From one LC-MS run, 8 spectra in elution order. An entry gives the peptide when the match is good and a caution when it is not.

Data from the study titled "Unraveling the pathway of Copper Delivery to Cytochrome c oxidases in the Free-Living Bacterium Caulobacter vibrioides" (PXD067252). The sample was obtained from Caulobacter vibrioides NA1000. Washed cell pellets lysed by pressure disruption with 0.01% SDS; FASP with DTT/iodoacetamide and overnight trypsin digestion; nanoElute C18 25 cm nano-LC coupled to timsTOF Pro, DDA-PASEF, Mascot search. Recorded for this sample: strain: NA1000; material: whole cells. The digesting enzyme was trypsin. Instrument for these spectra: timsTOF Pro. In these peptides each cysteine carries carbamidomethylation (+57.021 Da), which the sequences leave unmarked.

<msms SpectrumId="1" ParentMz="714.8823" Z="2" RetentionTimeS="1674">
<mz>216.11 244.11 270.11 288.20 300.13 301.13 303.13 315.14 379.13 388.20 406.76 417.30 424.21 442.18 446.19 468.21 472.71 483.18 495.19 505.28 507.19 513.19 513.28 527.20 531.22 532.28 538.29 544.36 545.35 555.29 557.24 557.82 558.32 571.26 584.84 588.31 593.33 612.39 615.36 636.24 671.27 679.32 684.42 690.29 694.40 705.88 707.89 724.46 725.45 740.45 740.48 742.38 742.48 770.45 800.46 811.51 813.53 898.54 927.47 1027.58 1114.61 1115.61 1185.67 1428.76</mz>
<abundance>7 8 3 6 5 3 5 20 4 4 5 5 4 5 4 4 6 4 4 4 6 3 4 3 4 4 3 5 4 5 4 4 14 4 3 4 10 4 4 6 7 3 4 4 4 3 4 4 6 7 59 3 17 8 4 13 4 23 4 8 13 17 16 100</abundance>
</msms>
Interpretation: GWASESAPVGALRK
Match confidence: 99%
Peak identities: precursor = 1428.76, y7 = 740.48, y9 = 898.54, b3 = 315.14, y11 13C = 1115.61, y12 = 1185.67, y8 = 811.51, y11 = 1114.61, y12++ = 593.33, b2 = 244.11, y10 = 1027.58, a2 = 216.11, b7-H2O = 671.27, y5 = 544.36, b5 = 531.22, y11++ = 557.82, precursor-H2O++ = 705.88

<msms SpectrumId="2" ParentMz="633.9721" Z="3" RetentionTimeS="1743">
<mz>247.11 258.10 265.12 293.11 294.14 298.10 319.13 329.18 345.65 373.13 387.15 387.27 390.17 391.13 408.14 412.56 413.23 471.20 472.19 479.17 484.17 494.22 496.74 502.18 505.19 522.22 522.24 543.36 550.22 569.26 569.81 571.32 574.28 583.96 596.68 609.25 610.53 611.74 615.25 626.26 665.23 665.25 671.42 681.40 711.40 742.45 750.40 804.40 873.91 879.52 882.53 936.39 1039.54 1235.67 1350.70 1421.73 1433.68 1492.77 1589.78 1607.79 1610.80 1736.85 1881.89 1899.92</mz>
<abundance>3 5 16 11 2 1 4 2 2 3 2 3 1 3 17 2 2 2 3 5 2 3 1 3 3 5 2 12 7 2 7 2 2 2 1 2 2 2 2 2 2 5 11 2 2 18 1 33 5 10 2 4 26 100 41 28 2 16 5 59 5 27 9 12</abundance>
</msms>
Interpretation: YEDAADPVCHAQGVVIR
Match confidence: 99%
Peak identities: y11 = 1235.67, y15 = 1607.79, y12 = 1350.70, y15++ = 804.40, y13 = 1421.73, y16 = 1736.85, y9 = 1039.54, y7 = 742.45, b3 = 408.14, y14 = 1492.77, a2 = 265.12, y5 = 543.36, y6 = 671.42, b2 = 293.11, y8 = 879.52, b5 = 550.22, y10++ = 569.81, b4 = 479.17, b6 = 665.25, a5 = 522.22, y15-H2O = 1589.78, y3 = 387.27, int. PVCH = 494.22, int. DPVC = 472.19, b11++ = 615.25, int. EDAA = 387.15

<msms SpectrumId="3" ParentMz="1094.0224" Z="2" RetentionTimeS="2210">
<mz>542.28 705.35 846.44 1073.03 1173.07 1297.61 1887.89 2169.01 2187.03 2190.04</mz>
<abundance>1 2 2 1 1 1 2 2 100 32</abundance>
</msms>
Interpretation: AVEIEYWPTHDPTLTDGSR
Match confidence: 60%
Peak identities: precursor = 2187.03, y16 = 1887.89, b6 = 705.35, y8 = 846.44, b5 = 542.28

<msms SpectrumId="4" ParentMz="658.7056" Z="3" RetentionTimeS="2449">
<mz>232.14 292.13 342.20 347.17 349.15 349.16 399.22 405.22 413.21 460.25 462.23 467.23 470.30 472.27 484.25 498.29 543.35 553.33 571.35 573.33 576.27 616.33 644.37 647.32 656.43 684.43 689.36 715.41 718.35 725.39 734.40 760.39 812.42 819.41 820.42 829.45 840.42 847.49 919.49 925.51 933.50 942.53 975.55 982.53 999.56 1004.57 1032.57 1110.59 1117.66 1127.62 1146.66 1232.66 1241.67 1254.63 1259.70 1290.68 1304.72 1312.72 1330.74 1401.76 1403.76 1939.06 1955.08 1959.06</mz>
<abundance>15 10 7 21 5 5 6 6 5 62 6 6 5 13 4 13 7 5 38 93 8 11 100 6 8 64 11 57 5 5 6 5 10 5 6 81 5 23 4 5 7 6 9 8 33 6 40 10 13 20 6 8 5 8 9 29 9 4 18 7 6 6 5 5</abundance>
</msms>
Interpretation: TKELVIYQGLNAALLDGR
Match confidence: 99%
Peak identities: y6 = 644.37, y5 = 573.33, y8 = 829.45, b6 = 684.43, y4 = 460.25, y7 = 715.41, b9 = 1032.57, b5 = 571.35, y10 = 999.56, y12 = 1290.68, b7 = 847.49, y3 = 347.17, y11 = 1127.62, b12 = 1330.74, y2 = 232.14, b4 = 472.27, y11-NH3 = 1110.59, y8-NH3 = 812.42, int. YQ = 292.13, b8 = 975.55, b11 = 1259.70, y10-NH3 = 982.53, a6 = 656.43, b13 = 1401.76, int. ELV = 342.20, a5 = 543.35, a9 = 1004.57, y13 = 1403.76, y9 = 942.53, int. IYQG = 462.23, int. LLDG = 399.22, y9-NH3 = 925.51, int. YQG = 349.15, int. KELV = 470.30, b5-H2O = 553.33, b12-H2O = 1312.72

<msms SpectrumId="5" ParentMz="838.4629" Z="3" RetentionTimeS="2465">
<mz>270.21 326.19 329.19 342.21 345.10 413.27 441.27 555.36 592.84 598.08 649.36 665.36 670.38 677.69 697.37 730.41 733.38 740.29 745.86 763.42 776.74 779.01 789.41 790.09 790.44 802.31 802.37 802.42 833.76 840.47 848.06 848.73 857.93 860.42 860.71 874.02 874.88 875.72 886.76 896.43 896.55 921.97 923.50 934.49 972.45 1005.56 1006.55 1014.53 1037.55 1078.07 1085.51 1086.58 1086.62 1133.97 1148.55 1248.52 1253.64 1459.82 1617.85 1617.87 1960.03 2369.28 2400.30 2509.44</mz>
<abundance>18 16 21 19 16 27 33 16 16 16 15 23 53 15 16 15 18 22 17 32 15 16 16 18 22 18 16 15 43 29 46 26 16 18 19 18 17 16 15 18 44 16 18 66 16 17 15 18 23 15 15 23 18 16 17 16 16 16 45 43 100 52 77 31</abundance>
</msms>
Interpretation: LLDVLDKVCKPQVAGGDFAQLVK
Match confidence: 90%
Peak identities: y18 = 1960.03, y22 = 2400.30, y9 = 934.49, y15 = 1617.85, b8 = 896.55, b4 = 441.27, a4 = 413.27, y13++ = 665.36, y20++ = 1086.58, b14++ = 790.44, b3 = 342.21, b10++ = 592.84, b20++ = 1078.07

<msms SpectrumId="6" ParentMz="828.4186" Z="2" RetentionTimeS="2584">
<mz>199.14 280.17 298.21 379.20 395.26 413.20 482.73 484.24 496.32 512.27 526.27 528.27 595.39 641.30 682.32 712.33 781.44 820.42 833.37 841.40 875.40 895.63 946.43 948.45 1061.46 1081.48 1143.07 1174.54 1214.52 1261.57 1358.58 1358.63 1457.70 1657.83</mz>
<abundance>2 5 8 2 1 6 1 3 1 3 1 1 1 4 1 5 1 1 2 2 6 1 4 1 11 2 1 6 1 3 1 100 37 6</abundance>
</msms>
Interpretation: VVVPSLDAYADFTMK
Match confidence: 99%
Peak identities: y12 = 1358.63, y13 = 1457.70, y9 = 1061.46, b3 = 298.21, int. PSLD = 413.20, y10 = 1174.54, y7 = 875.40, y6 = 712.33, y5 = 641.30, y8 = 946.43, int. PSLDA = 484.24, y11 = 1261.57, b2 = 199.14, y3 = 379.20, b6 = 595.39, y4 = 526.27, b4 = 395.26, b8 = 781.44

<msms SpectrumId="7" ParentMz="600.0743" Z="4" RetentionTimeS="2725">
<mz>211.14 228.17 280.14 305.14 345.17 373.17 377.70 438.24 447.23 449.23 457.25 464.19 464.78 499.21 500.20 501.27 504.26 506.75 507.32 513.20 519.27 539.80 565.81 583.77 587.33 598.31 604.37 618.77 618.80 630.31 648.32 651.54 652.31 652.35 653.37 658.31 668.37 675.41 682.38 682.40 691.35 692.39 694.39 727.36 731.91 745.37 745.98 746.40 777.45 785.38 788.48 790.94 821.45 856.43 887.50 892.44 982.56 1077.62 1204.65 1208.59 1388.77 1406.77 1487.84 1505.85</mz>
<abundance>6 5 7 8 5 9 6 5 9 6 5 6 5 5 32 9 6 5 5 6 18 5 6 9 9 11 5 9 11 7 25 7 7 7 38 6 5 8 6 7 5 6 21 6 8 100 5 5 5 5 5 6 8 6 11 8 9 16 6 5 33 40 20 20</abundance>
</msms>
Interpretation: GKGPFVVIAAHLDTVFPEGTDVK
Match confidence: 90%
Peak identities: y7 = 745.37, b14 = 1406.77, b13++ = 653.37, b14-H2O = 1388.77, int. PEGTD = 500.20, y6 = 648.32, b15-H2O = 1487.84, b15 = 1505.85, y5 = 519.27, b11 = 1077.62, b12-NH3++ = 587.33, y5-H2O = 501.27, y8 = 892.44, y6-H2O = 630.31, y7-H2O = 727.36, y2-H2O = 228.17, b7-NH3 = 668.37

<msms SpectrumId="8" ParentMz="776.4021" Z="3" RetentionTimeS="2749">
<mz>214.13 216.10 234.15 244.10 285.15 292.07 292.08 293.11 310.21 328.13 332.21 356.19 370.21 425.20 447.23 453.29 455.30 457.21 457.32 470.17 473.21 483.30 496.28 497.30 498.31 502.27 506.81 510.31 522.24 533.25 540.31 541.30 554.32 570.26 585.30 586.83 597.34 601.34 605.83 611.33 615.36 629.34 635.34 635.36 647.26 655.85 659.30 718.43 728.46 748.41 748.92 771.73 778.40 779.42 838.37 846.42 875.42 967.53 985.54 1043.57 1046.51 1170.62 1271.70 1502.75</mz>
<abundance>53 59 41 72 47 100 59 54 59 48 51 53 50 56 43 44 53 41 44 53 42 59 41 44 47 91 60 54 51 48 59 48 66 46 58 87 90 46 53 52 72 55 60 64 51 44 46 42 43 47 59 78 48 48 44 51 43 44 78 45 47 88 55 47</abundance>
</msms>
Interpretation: MCNQIAIAGVVQGVAEALHFAK
Match confidence: 90%
Peak identities: y4 = 502.27, y11 = 1170.62, y9 = 985.54, y5 = 615.36, y12++ = 635.36, y15++ = 748.92, b2 = 292.08, b5 = 647.26, b20-H2O++ = 1046.51, y9-H2O = 967.53